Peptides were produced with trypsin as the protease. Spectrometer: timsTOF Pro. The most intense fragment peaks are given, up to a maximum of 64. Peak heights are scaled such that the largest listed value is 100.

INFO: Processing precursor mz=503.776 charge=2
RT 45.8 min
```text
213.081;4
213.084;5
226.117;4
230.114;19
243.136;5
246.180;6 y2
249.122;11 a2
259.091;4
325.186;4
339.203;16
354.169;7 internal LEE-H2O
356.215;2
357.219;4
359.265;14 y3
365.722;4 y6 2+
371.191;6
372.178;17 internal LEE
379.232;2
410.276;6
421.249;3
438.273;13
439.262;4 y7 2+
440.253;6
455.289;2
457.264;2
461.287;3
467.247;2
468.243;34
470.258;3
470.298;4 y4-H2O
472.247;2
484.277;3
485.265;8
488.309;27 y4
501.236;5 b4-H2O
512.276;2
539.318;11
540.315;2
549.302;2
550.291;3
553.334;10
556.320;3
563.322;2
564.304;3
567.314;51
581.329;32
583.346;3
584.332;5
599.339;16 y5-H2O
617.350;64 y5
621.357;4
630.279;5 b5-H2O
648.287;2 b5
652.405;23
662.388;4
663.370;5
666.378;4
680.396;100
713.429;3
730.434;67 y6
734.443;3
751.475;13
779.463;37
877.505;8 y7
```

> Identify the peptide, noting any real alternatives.
EFLEELVK (almost certain)

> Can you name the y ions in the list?
y2, y3, y4, y5, y6 and y7.

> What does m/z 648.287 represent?
mz=648.287; ion=b5; description=the first 5 residues (EFLEE), charge 1+

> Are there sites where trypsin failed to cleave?
No.

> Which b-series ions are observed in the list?
b5.